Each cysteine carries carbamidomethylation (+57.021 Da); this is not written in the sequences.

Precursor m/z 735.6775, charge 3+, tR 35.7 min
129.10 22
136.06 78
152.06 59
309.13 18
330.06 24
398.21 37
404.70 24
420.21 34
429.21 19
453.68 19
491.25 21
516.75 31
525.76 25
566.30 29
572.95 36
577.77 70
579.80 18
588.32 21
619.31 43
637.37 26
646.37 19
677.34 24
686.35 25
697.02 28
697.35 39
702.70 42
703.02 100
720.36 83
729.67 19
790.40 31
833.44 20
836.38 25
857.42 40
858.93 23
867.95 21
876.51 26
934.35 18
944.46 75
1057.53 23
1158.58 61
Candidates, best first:
  (-17.03)-QS(+79.97)PLHGNHITISHTQATGSR (confident, 99%)
PTMs: cyclisation to pyroglutamate on the N-terminus and phosphorylation on S2; Chemical formula: C89H142N31O33P; Calculated mass: 2204.0124 Da; Share of listed intensity explained: 48%; Bonds covered: 11 of 19; Protein match: Glucocorticoid-induced transcript 1 protein (GLCCI1, Q86VQ1); Residues whose order the peaks leave open: Q1-L4, G6-H8, T17-R20
Peak annotations: [(309.13, "int HGN"), (420.21, "y4"), (429.21, "y8++"), (491.25, "y5"), (525.76, "b10-H3PO4++"), (579.80, "y11++"), (619.31, "y6"), (703.02, "precursor-H3PO4+++"), (720.36, "y7"), (729.67, "precursor-H2O+++"), (790.40, "y15++"), (836.38, "b8-H3PO4"), (857.42, "y8"), (858.93, "y16++"), (934.35, "b8"), (944.46, "y9"), (1057.53, "y10"), (1158.58, "y11")]

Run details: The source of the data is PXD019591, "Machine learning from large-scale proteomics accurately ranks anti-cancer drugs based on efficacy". Organism: Homo sapiens. Protease: trypsin. Spectra from Q Exactive Plus.